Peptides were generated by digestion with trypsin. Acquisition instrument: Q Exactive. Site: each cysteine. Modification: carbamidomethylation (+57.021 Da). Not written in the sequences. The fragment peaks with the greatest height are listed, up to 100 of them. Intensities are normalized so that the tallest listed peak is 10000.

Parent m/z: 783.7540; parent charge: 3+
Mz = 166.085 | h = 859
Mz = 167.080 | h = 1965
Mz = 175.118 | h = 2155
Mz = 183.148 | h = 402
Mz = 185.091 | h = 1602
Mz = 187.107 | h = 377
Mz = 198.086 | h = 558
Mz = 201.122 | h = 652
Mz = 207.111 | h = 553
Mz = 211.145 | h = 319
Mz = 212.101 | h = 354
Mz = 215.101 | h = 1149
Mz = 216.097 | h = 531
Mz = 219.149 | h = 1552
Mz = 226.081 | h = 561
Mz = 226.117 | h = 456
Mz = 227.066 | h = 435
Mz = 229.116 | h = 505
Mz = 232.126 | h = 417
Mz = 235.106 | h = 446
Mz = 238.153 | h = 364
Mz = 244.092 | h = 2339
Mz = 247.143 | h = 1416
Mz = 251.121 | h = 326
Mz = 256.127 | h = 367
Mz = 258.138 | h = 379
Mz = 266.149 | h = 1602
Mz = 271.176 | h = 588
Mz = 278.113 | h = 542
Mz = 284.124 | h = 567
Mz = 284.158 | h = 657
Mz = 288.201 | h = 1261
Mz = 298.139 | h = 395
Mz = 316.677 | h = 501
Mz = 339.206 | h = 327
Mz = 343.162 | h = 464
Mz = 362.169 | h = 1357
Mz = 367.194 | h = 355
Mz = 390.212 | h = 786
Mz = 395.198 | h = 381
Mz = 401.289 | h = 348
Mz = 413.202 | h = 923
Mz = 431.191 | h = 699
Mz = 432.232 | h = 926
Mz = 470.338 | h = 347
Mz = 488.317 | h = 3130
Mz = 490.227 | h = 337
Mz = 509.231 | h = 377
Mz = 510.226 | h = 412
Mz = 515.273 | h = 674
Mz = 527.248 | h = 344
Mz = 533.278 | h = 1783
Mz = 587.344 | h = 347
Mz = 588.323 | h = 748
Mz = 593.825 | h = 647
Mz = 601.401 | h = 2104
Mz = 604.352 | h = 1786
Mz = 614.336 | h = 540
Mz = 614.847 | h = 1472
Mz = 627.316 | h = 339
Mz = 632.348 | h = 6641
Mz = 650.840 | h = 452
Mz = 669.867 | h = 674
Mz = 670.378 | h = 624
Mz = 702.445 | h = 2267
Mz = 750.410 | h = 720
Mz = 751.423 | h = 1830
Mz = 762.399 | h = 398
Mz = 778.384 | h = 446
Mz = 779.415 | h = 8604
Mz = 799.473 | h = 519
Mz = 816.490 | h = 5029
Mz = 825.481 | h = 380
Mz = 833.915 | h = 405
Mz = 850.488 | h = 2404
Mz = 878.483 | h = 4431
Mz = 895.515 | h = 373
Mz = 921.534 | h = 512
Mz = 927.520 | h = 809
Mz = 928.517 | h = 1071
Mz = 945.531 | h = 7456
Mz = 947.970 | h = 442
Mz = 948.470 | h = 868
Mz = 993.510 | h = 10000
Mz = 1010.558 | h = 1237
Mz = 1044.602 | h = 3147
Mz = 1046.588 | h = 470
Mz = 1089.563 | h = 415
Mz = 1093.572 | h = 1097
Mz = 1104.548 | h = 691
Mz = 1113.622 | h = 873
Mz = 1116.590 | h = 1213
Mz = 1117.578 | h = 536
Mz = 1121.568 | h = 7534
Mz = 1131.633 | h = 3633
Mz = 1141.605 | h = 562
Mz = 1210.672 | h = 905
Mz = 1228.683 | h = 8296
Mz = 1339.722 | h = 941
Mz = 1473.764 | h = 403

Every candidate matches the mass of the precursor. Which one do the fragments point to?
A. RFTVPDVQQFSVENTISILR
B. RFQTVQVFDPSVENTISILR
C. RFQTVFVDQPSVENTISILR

Candidate C: RFQTVFVDQPSVENTISILR.

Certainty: 0.99
Assignments: 167.080: internal PS-H2O; 175.118: y1; 185.091: internal PS; 187.107: internal SV; 198.086: internal NT-H2O; 201.122: internal TV; 215.101: internal VD; 216.097: internal NT; 219.149: internal VF-CO; 226.117: internal QP; 229.116: internal VE; 244.092: internal DQ; 247.143: internal VF; 258.138: b4-H2O 2+; 266.149: internal PSV-H2O; 271.176: y2-NH3; 284.158: internal PSV; 288.201: y2; 316.677: b5 2+; 343.162: internal VDQ; 362.169: internal FVD; 390.212: b6 2+; 401.289: y3; 413.202: internal PSVE; 432.232: b3; 488.317: y4; 490.227: internal FVDQ; 515.273: b4-H2O; 533.278: b4; 601.401: y5; 604.352: a5; 614.336: b5-H2O; 614.847: y11 2+; 632.348: b5; 669.867: y12-H2O 2+; 702.445: y6; 751.423: a6; 779.415: b6; 816.490: y7; 850.488: a7; 878.483: b7; 927.520: y8-H2O; 945.531: y8; 993.510: b8; 1044.602: y9; 1093.572: a9; 1104.548: b9-NH3; 1113.622: y10-H2O; 1121.568: b9; 1131.633: y10; 1210.672: y11-H2O; 1228.683: y11; 1339.722: y12-NH3